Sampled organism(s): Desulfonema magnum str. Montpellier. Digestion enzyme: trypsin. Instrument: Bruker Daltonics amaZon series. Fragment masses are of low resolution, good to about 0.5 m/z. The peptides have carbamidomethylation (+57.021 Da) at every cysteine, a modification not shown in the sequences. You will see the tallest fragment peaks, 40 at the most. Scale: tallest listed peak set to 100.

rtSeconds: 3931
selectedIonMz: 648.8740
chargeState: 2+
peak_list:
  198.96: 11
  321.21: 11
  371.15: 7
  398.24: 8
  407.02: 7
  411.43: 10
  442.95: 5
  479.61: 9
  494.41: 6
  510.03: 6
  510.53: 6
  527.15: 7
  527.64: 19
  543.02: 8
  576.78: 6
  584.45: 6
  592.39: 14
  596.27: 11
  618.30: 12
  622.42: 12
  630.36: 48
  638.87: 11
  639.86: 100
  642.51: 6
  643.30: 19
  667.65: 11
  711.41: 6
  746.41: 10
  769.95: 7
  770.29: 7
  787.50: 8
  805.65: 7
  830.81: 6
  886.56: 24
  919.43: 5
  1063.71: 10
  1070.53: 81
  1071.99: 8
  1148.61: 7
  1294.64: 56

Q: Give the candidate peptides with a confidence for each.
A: ILLAVDDSVHSK [confident]

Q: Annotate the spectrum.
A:
mz,ion
411.43,b4
479.61,y9^2+
510.53,b5
592.39,y11^2+
639.86,precursor-H2O^2+
787.50,y7
886.56,y8
1063.71,b10
1070.53,y10

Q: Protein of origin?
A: Universal stress protein A family protein (dnm_011440, A0A975GKZ9), residues 7 to 18.

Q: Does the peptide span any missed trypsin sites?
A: Zero.

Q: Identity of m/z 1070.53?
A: The signal at m/z 1070.53 corresponds to y10, namely the last 10 residues (LAVDDSVHSK), charge 1+.

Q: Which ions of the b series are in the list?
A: b4, b5 and b10.